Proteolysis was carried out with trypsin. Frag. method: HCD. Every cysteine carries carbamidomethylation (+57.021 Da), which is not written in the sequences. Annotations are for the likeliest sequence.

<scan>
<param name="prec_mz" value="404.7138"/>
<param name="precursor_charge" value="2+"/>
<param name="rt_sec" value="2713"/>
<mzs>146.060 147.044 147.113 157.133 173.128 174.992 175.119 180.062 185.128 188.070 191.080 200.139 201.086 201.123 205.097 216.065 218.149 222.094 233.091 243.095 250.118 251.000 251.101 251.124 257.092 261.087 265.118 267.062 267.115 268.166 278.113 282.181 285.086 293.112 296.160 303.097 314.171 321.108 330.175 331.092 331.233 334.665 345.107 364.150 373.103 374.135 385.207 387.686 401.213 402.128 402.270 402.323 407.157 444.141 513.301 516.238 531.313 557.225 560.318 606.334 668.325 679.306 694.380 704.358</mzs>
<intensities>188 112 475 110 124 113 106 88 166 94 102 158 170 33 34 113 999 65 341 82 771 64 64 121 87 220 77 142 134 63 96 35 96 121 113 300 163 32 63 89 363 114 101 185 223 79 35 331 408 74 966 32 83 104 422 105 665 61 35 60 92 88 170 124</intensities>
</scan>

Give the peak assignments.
{"y1": 147.113, "internal AI-CO": 157.133, "internal AI": 185.128, "y2-H2O": 200.139, "internal EA": 201.086, "y2-NH3": 201.123, "y2": 218.149, "a2": 250.118, "b2-NH3": 261.087, "internal YE-CO": 265.118, "b2": 278.113, "internal YE": 293.112, "internal EAI-H2O": 296.160, "internal EAI": 314.171, "y3": 331.233, "internal YEA": 364.150, "internal EAIA": 385.207, "y4": 402.270, "b3": 407.157, "y5-H2O": 513.301, "y5": 531.313, "y6": 694.380}

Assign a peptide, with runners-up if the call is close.
NYEAIAK
Conf.: confident
Alternative assignments: n/a